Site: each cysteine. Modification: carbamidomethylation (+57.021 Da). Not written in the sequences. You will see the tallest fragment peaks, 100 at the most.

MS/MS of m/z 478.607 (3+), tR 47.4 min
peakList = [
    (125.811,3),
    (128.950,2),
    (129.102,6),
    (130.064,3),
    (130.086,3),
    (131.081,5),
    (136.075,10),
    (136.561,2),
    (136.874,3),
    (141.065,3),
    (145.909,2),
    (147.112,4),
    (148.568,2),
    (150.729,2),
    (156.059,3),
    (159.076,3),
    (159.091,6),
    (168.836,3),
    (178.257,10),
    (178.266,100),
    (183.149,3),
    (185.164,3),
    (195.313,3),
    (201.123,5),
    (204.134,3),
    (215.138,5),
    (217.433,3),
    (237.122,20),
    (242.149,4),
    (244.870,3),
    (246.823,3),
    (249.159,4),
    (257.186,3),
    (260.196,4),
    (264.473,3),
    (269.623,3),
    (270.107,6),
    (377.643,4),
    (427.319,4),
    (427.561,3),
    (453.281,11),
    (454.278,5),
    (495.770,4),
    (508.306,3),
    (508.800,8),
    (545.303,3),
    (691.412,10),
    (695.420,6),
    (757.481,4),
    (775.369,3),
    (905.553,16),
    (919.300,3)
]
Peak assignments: 129.102 = y1-H2O, 130.086 = y1-NH3, 131.081 = a2, 141.065 = b2-H2O, 147.112 = y1, 159.076 = b2, 204.134 = y2, 270.107 = b3-H2O, 453.281 = y8²⁺, 454.278 = y4, 508.800 = y9-NH3²⁺, 695.420 = y6, 905.553 = y8
Plausible peptides:
1) ASEIQPLQLHIGK: 0.99
Mods: none
Formula: C64H108N18O19
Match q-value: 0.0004
Precursor neutral mass: 1432.799 Da
Order not fixed by the main ion series: A1-S2, E3-Q5, P6-L7, Q8-L9, H10-I11

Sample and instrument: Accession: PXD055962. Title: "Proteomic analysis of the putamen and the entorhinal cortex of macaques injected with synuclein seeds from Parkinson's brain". Digestion: trypsin. Mass spectrometer: Orbitrap Fusion Lumos. Fragmentation method: HCD.